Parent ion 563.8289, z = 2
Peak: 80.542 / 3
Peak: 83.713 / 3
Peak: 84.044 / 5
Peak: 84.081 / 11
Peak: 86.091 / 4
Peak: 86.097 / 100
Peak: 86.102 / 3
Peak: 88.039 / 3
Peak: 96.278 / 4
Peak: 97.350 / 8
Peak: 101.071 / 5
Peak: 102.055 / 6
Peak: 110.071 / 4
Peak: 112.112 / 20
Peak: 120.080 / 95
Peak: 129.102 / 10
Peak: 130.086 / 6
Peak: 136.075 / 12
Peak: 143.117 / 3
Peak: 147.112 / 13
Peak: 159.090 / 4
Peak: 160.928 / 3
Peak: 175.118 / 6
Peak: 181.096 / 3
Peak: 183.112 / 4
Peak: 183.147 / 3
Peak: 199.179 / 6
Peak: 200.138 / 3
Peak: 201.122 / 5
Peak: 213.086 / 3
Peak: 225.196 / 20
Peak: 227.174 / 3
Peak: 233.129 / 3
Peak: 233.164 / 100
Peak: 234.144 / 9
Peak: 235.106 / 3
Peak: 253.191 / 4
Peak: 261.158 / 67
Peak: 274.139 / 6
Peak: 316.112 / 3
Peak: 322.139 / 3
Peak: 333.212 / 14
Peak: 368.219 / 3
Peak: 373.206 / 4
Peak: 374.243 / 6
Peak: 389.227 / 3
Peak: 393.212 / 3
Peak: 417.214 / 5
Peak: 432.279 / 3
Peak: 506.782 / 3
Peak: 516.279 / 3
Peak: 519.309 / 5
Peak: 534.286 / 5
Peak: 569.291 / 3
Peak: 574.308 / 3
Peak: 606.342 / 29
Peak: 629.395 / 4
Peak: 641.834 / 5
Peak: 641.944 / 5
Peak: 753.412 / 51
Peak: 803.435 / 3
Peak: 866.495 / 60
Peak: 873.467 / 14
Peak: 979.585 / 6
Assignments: y1 = 147.11; y2 = 234.14; y3 = 333.21; y4 = 432.28; y5 = 519.31; y6 = 606.34; y7 = 753.41; y8 = 866.50; y9 = 979.59; b2 = 261.16; b3 = 374.24; y1-H2O = 129.10; y1-NH3 = 130.09; a2 = 233.16; int(LL-CO) = 199.18; int(LL) = 227.17; int(FS) = 235.11; int(SSV) = 274.14; int(FSS) = 322.14; int(SSVV) = 373.21; immonium K-NH3 = 84.08; immonium L/I = 86.10; immonium F = 120.08
Candidate peptides:
- FLLFSSVVSK (99%)
Modified residues: none
Chemical formula: C55H87N11O14
Calculated mass: 1125.6434 Da
Error: -0.1 ppm
Share of listed intensity explained: 75%
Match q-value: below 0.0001
Protein: Prealbumin-like fold domain-containing protein (LOC489992, A0A8C0RMM5)
Residues the ladder does not order: none

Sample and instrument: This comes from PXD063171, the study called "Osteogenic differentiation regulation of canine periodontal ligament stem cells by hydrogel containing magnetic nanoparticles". The sample originates from Canis lupus lupus. Experimental condition: material: periodontal ligament stem cells. The proteins underwent trypsin digestion. Data were collected on Q Exactive.